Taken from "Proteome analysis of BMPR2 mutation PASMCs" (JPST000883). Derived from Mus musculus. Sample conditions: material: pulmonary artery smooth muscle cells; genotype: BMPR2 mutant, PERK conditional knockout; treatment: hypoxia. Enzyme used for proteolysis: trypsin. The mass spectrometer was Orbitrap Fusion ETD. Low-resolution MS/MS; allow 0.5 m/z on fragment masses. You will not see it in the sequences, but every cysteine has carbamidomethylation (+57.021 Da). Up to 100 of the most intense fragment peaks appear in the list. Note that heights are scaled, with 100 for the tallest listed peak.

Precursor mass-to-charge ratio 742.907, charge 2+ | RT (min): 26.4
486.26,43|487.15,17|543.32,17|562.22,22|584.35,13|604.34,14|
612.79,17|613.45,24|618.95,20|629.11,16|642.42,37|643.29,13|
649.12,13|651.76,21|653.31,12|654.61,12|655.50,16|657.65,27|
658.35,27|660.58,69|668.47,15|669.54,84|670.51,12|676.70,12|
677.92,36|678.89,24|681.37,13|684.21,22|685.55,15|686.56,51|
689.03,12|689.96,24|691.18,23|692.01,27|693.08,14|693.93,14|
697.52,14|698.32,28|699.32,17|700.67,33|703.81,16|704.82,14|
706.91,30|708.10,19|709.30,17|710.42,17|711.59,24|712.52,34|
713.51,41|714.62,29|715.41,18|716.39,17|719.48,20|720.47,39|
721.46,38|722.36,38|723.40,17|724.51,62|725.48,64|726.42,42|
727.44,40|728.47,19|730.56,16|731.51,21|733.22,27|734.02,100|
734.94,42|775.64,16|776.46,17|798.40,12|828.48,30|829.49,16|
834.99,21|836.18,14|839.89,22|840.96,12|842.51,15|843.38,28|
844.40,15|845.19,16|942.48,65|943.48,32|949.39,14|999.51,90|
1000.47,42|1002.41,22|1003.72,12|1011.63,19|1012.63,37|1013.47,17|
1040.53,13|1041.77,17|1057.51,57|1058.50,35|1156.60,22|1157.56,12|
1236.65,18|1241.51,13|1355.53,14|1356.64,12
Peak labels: 486.26 y4, 642.42 y5, 828.48 y7, 942.48 y8, 1057.51 y9, 1156.60 y10, 686.56 y13^2+, 543.32 b6, 843.38 b9, 999.51 b10, 669.54 b13^2+, 1040.53 y9-NH3, 734.02 parent-H2O^2+, 487.15 y4 isotope, 643.29 y5 isotope, 829.49 y7 isotope, 844.40 b9 isotope, 943.48 y8 isotope, 1000.47 b10 isotope, 1058.50 y9 isotope, 1157.56 y10 isotope
Possible peptides:
  IGGTVDNSVRPKLE (near certain, 99%)
Modifications: none
Cleavages seen: 8 of 13
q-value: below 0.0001
From protein: Anoctamin-6 (Ano6, Q6P9J9)
Residues: 898-911
Species: Mus musculus